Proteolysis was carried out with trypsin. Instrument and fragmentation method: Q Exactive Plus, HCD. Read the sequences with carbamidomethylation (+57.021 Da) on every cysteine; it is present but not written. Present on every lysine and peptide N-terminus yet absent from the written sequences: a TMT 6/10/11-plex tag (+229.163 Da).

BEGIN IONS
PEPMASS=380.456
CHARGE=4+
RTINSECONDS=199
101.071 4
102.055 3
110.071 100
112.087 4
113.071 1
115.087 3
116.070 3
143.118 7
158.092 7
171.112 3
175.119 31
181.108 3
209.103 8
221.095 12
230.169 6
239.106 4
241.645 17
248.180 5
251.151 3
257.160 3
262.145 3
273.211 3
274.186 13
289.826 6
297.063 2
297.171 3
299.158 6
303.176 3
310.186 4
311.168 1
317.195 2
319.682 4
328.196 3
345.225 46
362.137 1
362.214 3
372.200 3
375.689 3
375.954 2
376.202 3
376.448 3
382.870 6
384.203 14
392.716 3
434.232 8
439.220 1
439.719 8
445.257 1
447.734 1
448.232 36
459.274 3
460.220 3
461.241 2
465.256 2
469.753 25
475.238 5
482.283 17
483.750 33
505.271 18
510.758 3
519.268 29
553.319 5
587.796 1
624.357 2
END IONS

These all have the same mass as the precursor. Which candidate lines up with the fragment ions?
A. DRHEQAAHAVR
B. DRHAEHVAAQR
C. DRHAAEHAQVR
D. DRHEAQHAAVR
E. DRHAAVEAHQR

Best fit: A
Matching b and y ions: 15 for A, 5 for B, 4 for C, 9 for D and 4 for E.

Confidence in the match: 99%
Peak assignments: {"imm. H": 110.071, "y3": 345.225, "b5^2+": 448.232, "b6^2+": 483.750, "y1": 175.119, "b7^2+": 519.268, "y4^2+": 241.645, "y4": 482.283, "b4^2+": 384.203, "y2": 274.186, "b5-NH3^2+": 439.719, "internal-AH": 209.103, "internal-AV-CO": 143.118, "y1-NH3": 158.092, "b5^3+": 299.158, "tag ion": 230.169, "b6-NH3^2+": 475.238, "y5": 553.319, "imm. Q": 101.071, "b3^2+": 319.682, "imm. R-NH3": 112.087, "prec-NH3^4+": 376.202, "y2-NH3": 257.160, "b4-NH3^2+": 375.689, "imm. E": 102.055, "internal-AH-CO": 181.108, "internal-AV": 171.112, "y3-NH3": 328.196, "prec-NH3^4+ iso1": 376.448, "b2^2+": 251.151, "b7-NH3^2+": 510.758, "y6": 624.357, "y4-NH3": 465.256, "prec-H2O^4+": 375.954, "b8^2+": 587.796, "b3-NH3^2+": 311.168}